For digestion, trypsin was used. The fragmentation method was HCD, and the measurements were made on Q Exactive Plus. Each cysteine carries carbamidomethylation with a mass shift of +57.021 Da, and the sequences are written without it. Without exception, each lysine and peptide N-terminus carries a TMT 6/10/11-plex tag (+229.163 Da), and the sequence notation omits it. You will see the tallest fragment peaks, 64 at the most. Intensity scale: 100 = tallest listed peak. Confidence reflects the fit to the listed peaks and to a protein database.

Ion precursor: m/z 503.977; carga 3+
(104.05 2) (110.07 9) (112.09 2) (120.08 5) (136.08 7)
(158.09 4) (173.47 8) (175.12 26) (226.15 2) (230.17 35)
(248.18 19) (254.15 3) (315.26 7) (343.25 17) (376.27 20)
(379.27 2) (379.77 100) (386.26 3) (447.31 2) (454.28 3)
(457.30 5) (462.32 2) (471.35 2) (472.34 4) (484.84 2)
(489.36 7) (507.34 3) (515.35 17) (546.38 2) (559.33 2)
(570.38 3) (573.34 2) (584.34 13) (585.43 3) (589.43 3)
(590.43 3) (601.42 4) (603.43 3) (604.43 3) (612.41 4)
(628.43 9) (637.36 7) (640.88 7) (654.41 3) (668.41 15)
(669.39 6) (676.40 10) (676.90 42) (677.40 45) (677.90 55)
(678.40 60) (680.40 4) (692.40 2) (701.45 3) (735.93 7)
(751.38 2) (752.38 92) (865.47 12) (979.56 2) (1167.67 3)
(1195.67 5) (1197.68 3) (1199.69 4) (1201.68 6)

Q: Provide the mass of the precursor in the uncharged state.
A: The expression (m/z − 1.00728) × 3 evaluates to 1508.909 Da.

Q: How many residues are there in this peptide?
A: It has 8 residues.

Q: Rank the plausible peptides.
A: IYMDIIKR
Match confidence: 95%
Also possible: -

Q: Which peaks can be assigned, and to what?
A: 379.77 = y4^2, 752.38 = b4, 230.17 = intact tag, 175.12 = y1, 515.35 = y2-NH3, 343.25 = b1, 668.41 = b7^2, 584.34 = y7^2, 865.47 = b5, 628.43 = y3-NH3, 136.08 = imm. Y, 315.26 = a1, 637.36 = b3, 158.09 = y1-NH3, 1167.67 = y7, 112.09 = imm. R-NH3, 471.35 = int(IK), 104.05 = imm. M

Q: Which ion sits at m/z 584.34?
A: m/z 584.34 is labelled y7^2, which refers to the last 7 residues (YMDIIKR), charge 2+.

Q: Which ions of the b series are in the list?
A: b1, b3, b4, b5 and b7.